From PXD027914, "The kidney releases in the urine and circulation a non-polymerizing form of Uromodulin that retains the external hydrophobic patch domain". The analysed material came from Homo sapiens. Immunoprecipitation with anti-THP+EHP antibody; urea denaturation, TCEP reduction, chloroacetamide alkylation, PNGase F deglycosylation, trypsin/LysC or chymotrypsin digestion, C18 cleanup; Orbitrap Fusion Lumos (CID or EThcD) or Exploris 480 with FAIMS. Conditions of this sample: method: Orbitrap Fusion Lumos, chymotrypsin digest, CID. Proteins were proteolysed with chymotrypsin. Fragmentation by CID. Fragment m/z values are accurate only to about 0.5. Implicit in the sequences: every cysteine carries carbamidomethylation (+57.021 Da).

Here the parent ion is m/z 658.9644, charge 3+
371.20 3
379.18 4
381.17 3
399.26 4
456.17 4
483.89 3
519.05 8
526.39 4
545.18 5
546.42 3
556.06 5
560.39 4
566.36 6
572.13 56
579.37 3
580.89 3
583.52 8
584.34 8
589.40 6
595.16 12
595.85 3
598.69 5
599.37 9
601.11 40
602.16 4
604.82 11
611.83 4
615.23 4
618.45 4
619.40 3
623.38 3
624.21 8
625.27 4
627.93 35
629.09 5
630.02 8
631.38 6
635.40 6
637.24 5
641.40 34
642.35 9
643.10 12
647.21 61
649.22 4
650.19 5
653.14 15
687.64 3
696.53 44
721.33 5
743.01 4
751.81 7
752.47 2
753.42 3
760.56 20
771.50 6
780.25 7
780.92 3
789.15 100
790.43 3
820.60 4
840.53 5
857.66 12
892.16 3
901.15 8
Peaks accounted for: 579.37 [y5], 753.42 [y7], 599.37 [y12^2], 627.93 [y13^2], 696.53 [y14^2], 760.56 [y15^2], 789.15 [y16^2], 857.66 [y17^2], 572.13 [y17^3], 901.15 [y18^2], 601.11 [y18^3], 630.02 [y19^3], 399.26 [b4], 456.17 [b5], 584.34 [b6], 721.33 [b7], 653.14 [precursor-H2O^3]
Peptide: SSSHGQHGSGSGRSSSRGPY - confident
PTMs: none | Formula: C77H119N31O31 | Intensity explained: 54% | Protein match: Hornerin (HRNR, Q86YZ3) | Specificity: one end was not made by the enzyme | Residues whose order the peaks leave open: S9-R13, S16-Y20